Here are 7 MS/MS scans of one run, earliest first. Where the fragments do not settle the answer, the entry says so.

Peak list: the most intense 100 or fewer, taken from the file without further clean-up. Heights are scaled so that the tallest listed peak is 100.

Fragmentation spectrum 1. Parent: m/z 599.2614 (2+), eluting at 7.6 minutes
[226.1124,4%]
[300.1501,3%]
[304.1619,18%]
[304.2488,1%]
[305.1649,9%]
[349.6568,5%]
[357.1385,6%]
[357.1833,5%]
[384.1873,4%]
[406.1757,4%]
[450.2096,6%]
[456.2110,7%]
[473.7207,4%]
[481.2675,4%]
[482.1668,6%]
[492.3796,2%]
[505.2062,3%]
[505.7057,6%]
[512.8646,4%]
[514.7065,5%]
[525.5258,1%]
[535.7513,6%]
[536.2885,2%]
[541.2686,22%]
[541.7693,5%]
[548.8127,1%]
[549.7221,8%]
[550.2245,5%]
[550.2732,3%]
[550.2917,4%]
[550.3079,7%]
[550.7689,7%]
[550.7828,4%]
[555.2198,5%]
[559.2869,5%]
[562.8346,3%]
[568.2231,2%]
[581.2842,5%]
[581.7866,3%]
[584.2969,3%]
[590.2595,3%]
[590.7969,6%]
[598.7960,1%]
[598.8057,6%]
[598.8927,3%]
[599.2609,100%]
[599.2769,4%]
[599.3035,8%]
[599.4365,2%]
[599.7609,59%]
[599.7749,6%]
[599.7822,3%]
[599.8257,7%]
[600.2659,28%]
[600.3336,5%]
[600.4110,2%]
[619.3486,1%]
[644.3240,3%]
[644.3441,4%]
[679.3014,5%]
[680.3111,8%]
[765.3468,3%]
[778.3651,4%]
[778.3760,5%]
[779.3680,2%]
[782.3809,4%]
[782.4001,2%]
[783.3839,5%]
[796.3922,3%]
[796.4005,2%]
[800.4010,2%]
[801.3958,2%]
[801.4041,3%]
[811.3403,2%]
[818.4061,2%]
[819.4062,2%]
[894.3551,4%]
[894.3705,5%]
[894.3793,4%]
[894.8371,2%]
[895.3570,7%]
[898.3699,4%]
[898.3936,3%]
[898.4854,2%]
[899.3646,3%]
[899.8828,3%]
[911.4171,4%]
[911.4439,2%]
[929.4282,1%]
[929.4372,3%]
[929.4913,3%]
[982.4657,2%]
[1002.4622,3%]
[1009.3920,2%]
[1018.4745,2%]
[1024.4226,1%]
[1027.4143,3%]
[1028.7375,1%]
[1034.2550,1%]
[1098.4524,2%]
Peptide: VAESS[Phospho]PKDER
Est. probability: 99%
Formula: C45H77N14O22P | Matched intensity: 33% | Backbone bonds with an ion: 6 of 9 | Order taken from the database: P6-D8, E9-R10
Interpreted peaks: 304.1619 y2+, 644.3441 y5+, 811.3403 y6+, 406.1757 y6++, 898.3699 y7+, 1027.4143 y8+, 1098.4524 y9+, 549.7221 y9++, 300.1501 b3+, 894.3551 b8+, 357.1833 y6-H3PO4++, 800.4010 y7-H3PO4+, 929.4282 y8-H3PO4+, 1009.3920 y8-H2O+, 505.2062 y8-H2O++, 505.7057 y8-NH3++, 456.2110 b5-H3PO4+, 796.3922 b8-H3PO4+, 550.2732 parent-H3PO4++, 590.2595 parent-H2O++, 599.2609 parent++, 550.2245 y9++ isotope

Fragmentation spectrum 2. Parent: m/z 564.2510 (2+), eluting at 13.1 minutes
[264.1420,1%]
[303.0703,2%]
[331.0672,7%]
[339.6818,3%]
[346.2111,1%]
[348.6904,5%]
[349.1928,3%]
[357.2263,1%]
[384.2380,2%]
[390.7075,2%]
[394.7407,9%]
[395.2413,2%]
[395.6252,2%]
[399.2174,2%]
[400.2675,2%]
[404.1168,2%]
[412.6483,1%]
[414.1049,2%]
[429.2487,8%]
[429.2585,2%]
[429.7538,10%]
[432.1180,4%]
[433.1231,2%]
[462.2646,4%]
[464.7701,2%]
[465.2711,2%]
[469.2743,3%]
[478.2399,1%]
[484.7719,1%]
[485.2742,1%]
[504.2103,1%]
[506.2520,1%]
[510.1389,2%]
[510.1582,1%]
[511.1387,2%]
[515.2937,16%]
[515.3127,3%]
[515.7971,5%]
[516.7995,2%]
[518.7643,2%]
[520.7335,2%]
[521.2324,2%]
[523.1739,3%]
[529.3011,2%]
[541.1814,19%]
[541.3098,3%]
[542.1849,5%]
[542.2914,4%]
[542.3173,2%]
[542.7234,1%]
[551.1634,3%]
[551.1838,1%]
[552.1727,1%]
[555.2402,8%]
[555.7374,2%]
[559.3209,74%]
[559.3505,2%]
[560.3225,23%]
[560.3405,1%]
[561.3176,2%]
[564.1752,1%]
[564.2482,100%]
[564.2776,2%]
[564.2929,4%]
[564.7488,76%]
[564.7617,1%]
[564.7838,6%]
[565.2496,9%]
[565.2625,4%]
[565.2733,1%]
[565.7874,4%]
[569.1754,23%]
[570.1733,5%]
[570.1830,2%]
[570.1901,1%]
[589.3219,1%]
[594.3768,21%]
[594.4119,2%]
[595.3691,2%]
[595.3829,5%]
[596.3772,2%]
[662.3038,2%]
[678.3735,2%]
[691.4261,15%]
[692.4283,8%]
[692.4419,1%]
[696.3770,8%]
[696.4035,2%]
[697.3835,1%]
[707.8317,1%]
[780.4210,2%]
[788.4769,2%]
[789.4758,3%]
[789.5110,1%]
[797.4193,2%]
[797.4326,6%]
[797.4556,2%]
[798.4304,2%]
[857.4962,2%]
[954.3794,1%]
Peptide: SY[Phospho]THPSSLR
Est. probability: 95%
Formula: C45H71N14O18P | Matched intensity: 67% | Backbone bonds with an ion: 5 of 8 | Order taken from the database: S6-R9
Interpreted peaks: 462.2646 y4+, 559.3209 y5+, 696.3770 y6+, 348.6904 y6++, 797.4326 y7+, 399.2174 y7++, 520.7335 y8++, 331.0672 b2+, 432.1180 b3+, 569.1754 b4+, 357.2263 y3-H2O+, 541.3098 y5-H2O+, 542.2914 y5-NH3+, 678.3735 y6-H2O+, 339.6818 y6-H2O++, 390.7075 y7-NH3++, 414.1049 b3-H2O+, 551.1634 b4-H2O+, 303.0703 a2+, 404.1168 a3+, 541.1814 a4+, 555.2402 parent-H2O++, 564.2482 parent++, 349.1928 y6++ isotope, 433.1231 b3+ isotope, 521.2324 y8++ isotope, 542.1849 a4+ isotope, 542.3173 y5-H2O+ isotope, 555.7374 parent-H2O++ isotope, 560.3225 y5+ isotope, 564.7488 parent++ isotope, 565.2496 parent++ 2nd isotope, 570.1733 b4+ isotope, 570.1830 b4+ isotope, 697.3835 y6+ isotope, 798.4304 y7+ isotope

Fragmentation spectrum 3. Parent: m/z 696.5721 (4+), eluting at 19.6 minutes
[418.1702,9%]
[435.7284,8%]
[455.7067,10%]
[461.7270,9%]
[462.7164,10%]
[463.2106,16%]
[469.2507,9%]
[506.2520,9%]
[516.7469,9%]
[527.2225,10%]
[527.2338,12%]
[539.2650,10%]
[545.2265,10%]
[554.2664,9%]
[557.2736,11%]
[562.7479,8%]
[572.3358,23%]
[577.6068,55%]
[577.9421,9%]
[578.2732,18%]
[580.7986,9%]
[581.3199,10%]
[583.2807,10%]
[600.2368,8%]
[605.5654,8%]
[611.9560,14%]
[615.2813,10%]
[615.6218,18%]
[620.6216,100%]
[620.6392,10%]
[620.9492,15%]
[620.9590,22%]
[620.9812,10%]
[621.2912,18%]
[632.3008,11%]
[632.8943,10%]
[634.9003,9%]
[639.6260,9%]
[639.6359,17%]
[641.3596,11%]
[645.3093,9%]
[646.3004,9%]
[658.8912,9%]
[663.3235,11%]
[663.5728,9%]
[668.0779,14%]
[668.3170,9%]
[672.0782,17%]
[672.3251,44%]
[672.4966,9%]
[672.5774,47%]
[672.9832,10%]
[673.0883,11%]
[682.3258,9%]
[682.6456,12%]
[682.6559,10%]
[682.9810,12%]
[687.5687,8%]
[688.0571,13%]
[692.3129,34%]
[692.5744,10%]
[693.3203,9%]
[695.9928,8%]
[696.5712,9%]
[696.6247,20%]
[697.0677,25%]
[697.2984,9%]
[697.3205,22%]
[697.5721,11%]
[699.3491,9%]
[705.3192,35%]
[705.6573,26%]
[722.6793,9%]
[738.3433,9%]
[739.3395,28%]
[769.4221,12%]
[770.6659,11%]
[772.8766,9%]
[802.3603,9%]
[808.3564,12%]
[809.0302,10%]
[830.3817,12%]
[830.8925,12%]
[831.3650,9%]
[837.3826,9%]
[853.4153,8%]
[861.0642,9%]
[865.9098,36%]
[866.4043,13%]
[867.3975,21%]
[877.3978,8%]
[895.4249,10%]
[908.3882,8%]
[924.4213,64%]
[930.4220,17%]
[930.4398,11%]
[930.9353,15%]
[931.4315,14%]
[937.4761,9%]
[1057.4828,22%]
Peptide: DAAAHLQTSHKPSAEDAEGQS[Phospho]PLSQK
Est. probability: 90%
Formula: C112H180N35O46P | Matched intensity: 49% | Backbone bonds with an ion: 10 of 25 | Order taken from the database: D1-S9, P12-E15, P22-K26
Interpreted peaks: 572.3358 y5+, 739.3395 y6+, 867.3975 y7+, 924.4213 y8+, 462.7164 y8++, 527.2338 y9++, 562.7479 y10++, 895.4249 b9+, 516.7469 b10++, 580.7986 b11++, 772.8766 b15++, 830.3817 b16++, 865.9098 b17++, 577.6068 b17+++, 930.4220 b18++, 620.6216 b18+++, 639.6260 b19+++, 682.3258 b20+++, 641.3596 y6-H3PO4+, 769.4221 y7-H3PO4+, 699.3491 b14-H2O++, 1057.4828 b21-H3PO4++, 672.0782 parent-H3PO4++++, 692.3129 parent-NH3++++, 696.5712 parent++++, 577.9421 b17+++ isotope, 578.2732 b17+++ 2nd isotope, 620.9590 b18+++ isotope, 621.2912 b18+++ 2nd isotope, 672.3251 parent-H3PO4++++ isotope, 672.5774 parent-H3PO4++++ 2nd isotope, 682.6559 b20+++ isotope, 866.4043 b17++ isotope

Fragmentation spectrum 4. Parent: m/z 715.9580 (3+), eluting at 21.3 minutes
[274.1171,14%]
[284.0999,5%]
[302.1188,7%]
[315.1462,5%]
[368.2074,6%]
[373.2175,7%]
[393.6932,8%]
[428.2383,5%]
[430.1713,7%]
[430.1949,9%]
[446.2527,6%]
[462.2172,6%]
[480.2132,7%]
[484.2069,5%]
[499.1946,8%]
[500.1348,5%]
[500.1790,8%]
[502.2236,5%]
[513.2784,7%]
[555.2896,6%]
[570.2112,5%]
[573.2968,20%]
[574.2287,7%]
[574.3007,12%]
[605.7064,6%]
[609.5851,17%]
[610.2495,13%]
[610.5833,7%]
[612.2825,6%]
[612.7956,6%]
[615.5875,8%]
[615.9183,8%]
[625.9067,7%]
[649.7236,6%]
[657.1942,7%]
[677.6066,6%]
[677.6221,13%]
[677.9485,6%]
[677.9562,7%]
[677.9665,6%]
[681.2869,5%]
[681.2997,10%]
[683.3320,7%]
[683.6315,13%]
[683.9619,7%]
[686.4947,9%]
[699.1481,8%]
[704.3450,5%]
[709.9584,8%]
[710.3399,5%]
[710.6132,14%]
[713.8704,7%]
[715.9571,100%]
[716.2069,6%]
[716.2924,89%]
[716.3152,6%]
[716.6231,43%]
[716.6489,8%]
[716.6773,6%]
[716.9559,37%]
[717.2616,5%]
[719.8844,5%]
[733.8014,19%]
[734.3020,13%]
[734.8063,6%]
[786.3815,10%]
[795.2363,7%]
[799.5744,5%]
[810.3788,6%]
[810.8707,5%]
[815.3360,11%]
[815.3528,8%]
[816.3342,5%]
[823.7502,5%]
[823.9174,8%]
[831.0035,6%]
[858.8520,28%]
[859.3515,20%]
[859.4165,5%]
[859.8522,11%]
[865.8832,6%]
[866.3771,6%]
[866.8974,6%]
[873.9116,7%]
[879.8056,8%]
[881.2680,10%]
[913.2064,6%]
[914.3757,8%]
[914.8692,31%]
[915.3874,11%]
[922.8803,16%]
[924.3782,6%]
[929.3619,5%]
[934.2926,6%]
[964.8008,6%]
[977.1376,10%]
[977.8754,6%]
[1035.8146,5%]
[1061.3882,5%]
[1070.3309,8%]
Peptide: DWQSYY[Phospho]YHHPQDRDR
Est. probability: 80%
Could also be: DWQSYYY[Phospho]HHPQDRDR - 20%
The doubt is over which residue is modified.
Interpreted peaks (best match): 446.2527 y3+, 786.3815 y6+, 393.6932 y6++, 462.2172 y7++, 612.2825 y9++, 733.8014 y10++, 815.3360 y11++, 858.8520 y12++, 922.8803 y13++, 615.5875 y13+++, 302.1188 b2+, 430.1713 b3+, 428.2383 y3-H2O+, 914.3757 y13-NH3++, 284.0999 b2-H2O+, 499.1946 b4-H2O+, 500.1790 b4-NH3+, 977.8754 b14-NH3++, 274.1171 a2+, 709.9584 parent-H2O+++, 715.9571 parent+++, 657.1942 internal-SYY[Phospho]Y, 615.9183 y13+++ isotope, 716.2924 parent+++ isotope, 716.6231 parent+++ 2nd isotope, 716.9559 parent+++ 3rd isotope, 734.3020 y10++ isotope, 734.8063 y10++ 2nd isotope, 859.3515 y12++ isotope, 859.8522 y12++ 2nd isotope

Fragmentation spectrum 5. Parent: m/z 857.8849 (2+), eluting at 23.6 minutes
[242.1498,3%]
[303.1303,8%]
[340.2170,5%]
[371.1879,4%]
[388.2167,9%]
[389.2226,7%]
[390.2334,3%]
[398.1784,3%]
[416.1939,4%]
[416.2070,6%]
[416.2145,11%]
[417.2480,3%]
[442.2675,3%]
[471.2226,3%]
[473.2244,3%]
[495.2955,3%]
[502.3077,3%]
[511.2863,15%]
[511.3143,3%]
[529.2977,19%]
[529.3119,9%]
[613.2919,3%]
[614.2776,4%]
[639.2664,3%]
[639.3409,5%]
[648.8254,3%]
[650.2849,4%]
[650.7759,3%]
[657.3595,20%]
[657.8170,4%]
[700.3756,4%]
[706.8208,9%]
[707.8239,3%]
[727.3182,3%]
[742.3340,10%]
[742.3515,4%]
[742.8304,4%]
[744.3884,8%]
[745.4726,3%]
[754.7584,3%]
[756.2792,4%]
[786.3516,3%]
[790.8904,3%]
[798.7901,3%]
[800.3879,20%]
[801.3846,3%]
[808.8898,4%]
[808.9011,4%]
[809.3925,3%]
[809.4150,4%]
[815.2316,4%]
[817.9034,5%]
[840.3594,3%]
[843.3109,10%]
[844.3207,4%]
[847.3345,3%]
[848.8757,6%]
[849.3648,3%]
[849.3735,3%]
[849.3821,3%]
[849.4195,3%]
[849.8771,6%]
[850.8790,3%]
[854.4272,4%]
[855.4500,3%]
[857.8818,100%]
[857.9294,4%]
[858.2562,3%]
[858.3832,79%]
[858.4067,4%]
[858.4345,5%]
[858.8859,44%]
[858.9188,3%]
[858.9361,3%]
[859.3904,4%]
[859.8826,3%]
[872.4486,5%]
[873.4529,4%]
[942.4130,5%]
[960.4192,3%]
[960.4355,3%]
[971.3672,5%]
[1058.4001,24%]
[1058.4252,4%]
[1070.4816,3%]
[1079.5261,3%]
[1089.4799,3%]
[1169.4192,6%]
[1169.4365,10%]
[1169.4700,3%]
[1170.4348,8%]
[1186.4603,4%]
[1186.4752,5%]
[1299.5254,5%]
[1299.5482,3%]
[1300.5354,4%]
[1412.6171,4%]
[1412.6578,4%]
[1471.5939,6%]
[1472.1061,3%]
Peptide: SGSALLQSQSS[Phospho]TEDPK
Est. probability: 70%
Could also be: SGSALLQSQSST[Phospho]EDPK - 30%
The doubt is over which residue is modified.
Interpreted peaks (best match): 756.2792 y6+, 843.3109 y7+, 971.3672 y8+, 1058.4001 y9+, 1186.4603 y10+, 1299.5482 y11+, 650.2849 y11++, 1412.6171 y12+, 706.8208 y12++, 742.3340 y13++, 303.1303 b4+, 416.2145 b5+, 529.2977 b6+, 657.3595 b7+, 744.3884 b8+, 872.4486 b9+, 1471.5939 b14+, 960.4192 y9-H3PO4+, 1169.4365 y10-NH3+, 511.2863 b6-H2O+, 639.3409 b7-H2O+, 854.4272 b9-H2O+, 388.2167 a5+, 808.8898 parent-H3PO4++, 848.8757 parent-H2O++, 849.3648 parent-NH3++, 857.8818 parent++, 242.1498 internal-LQ, 442.2675 internal-LLQS, 742.8304 y13++ isotope, 809.3925 parent-H3PO4++ isotope, 844.3207 y7+ isotope, 849.3735 parent-H2O++ isotope, 849.3821 parent-H2O++ isotope, 849.8771 parent-H2O++ 2nd isotope, 858.3832 parent++ isotope, 858.8859 parent++ 2nd isotope, 859.3904 parent++ 3rd isotope, 873.4529 b9+ isotope, 1170.4348 y10-NH3+ isotope

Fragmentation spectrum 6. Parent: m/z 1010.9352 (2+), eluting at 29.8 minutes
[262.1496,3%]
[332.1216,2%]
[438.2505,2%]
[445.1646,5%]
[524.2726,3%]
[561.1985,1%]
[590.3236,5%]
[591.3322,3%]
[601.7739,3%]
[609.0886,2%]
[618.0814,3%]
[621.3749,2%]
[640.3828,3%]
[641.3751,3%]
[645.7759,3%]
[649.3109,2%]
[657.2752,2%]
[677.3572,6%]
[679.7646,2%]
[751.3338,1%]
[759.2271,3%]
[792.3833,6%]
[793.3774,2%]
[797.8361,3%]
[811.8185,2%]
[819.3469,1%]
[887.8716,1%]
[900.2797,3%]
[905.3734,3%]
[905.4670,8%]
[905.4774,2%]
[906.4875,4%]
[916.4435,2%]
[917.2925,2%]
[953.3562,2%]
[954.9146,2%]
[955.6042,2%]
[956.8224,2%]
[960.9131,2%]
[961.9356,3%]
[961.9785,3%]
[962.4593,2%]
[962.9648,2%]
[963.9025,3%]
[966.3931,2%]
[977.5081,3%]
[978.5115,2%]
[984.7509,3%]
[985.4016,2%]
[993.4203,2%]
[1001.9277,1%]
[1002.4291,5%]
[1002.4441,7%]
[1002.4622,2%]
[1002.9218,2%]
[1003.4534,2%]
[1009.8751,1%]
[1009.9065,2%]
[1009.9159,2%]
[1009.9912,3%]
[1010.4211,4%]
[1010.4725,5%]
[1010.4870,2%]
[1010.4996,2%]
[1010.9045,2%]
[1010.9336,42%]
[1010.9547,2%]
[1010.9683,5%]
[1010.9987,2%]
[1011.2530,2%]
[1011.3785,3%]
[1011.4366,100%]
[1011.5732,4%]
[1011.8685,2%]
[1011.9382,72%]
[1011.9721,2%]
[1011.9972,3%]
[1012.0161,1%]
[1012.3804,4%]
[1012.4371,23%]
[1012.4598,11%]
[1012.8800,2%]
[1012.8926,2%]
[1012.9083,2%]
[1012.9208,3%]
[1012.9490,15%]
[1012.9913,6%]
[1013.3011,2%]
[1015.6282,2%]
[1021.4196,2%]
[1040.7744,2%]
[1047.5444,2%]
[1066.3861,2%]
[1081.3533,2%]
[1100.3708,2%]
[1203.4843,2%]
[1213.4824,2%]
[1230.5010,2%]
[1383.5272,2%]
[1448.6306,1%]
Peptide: NSENQTY[Phospho]QALDSLNTSR
Est. probability: 98%
Formula: C78H126N25O36P | Matched intensity: 19% | Backbone bonds with an ion: 8 of 16 | Order taken from the database: N1-N4, T6-Y7, Q8-A9, L13-T15, S16-R17
Interpreted peaks: 262.1496 y2+, 590.3236 y5+, 677.3572 y6+, 792.3833 y7+, 905.4670 y8+, 1448.6306 y12+, 445.1646 b4+, 917.2925 b7+, 900.2797 b7-NH3+, 961.9356 parent-H3PO4++, 1001.9277 parent-H2O++, 1002.4291 parent-NH3++, 1010.9336 parent++, 591.3322 y5+ isotope, 1002.9218 parent-NH3++ isotope

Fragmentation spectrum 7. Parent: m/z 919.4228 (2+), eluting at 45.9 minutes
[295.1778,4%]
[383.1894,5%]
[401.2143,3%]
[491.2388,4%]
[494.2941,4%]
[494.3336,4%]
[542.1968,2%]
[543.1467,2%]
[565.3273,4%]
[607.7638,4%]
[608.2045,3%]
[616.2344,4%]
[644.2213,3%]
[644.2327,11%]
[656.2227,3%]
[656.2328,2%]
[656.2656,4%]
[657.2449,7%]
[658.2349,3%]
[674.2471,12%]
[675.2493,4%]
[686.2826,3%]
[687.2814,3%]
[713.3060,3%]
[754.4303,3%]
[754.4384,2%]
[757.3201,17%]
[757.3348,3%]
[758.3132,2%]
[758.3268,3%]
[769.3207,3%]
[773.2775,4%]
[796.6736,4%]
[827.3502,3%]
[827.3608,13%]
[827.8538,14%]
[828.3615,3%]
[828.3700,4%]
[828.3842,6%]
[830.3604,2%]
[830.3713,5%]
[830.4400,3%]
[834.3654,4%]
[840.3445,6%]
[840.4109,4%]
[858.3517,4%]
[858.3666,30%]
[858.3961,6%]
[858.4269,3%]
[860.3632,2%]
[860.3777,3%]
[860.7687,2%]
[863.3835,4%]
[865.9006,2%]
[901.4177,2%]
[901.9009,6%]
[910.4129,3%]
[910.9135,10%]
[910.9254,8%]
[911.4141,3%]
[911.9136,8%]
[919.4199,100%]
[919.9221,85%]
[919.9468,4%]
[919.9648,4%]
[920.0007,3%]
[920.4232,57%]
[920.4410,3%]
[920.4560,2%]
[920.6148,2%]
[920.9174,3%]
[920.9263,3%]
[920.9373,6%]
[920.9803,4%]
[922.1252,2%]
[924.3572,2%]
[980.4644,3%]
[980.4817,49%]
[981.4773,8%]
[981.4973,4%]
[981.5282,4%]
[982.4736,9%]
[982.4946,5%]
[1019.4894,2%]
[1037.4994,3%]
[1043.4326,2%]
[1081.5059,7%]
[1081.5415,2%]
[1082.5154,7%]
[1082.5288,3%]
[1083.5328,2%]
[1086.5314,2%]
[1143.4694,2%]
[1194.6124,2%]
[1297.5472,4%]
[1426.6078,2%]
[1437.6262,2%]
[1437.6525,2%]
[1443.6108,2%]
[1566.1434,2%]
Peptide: LASEY[Phospho]LTPEEMVTFK
Est. probability: 98%
Formula: C80H125N16O29PS | Matched intensity: 54% | Backbone bonds with an ion: 7 of 14 | Order taken from the database: L1-A2, S3-E4, P8-M11, T13-K15
Interpreted peaks: 494.2941 y4+, 980.4817 y8+, 1081.5059 y9+, 1194.6124 y10+, 1437.6262 y11+, 827.3608 y13++, 644.2327 b5+, 757.3201 b6+, 858.3666 b7+, 1443.6108 b12+, 383.1894 b4-H2O+, 840.3445 b7-H2O+, 616.2344 a5+, 830.3713 a7+, 910.4129 parent-H2O++, 910.9135 parent-NH3++, 919.4199 parent++, 758.3268 b6+ isotope, 911.4141 parent-NH3++ isotope, 919.9221 parent++ isotope, 981.4773 y8+ isotope, 982.4736 y8+ 2nd isotope, 1082.5154 y9+ isotope

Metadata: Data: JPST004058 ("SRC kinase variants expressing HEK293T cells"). Organism of origin: Homo sapiens. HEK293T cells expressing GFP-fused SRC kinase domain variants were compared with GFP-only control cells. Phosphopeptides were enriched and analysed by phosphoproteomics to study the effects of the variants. The sample: strain: HEK293T; material: cell lysate; extract: TiO2 phosphopeptide enrichment. Peptides were generated by digestion with trypsin.